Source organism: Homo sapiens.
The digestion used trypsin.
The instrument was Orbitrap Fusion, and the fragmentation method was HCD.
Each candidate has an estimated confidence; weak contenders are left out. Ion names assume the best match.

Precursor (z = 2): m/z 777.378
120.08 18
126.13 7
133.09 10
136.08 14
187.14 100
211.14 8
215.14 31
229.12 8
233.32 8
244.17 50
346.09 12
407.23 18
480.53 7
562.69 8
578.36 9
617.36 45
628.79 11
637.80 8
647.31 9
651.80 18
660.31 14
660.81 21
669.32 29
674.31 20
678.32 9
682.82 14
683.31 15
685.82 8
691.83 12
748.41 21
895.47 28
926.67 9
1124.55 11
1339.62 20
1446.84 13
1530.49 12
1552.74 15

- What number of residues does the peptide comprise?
  It has 13 residues.

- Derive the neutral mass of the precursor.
  1552.741 Da, where the mass equals 2 times (m/z − 1.00728).

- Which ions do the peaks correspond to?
  * 187.14 = a2
* 244.17 = y2
* 617.36 = y5
* 215.14 = b2
* 895.47 = y7
* 748.41 = y6
* 1339.62 = y11
* 407.23 = y3
* 120.08 = imm(F)
* 136.08 = imm(Y)
* 346.09 = int(DDD)
* 211.14 = int(PL)
* 229.12 = int(LD)

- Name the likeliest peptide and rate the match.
  TLDDDVFMPLYPK (99%)

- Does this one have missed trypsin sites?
  No, none.

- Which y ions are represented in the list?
  y2, y3, y5, y6, y7 and y11.

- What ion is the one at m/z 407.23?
  The peak at m/z 407.23 belongs to y3, i.e. the last 3 residues (YPK), charge 1+.